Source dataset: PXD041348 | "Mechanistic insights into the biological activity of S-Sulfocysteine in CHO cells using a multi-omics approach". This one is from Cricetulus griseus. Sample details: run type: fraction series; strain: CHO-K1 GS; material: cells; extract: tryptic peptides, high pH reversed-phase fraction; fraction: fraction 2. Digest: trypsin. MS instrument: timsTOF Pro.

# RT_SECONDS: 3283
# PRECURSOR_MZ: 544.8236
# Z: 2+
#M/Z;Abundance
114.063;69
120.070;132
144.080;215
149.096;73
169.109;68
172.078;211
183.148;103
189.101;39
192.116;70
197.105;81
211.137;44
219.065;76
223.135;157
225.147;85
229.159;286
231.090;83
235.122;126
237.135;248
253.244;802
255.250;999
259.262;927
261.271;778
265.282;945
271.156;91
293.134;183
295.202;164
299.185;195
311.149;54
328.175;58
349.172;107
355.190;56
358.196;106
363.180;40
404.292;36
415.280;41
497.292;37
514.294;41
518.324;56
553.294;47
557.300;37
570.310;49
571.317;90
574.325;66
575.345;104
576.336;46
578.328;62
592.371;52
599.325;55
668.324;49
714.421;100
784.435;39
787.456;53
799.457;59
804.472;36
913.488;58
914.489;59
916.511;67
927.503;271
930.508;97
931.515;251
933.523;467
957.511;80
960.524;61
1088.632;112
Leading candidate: (tmtpro)-VNGRPLE (30%) or another sequence or form (70%)
Observed mass: 1087.633 Da
Assignments: 358.196 y3 | 514.294 y4 | 571.317 y5 | 518.324 b2 | 575.345 b3 | 714.421 b4-NH3 | 1088.632 precursor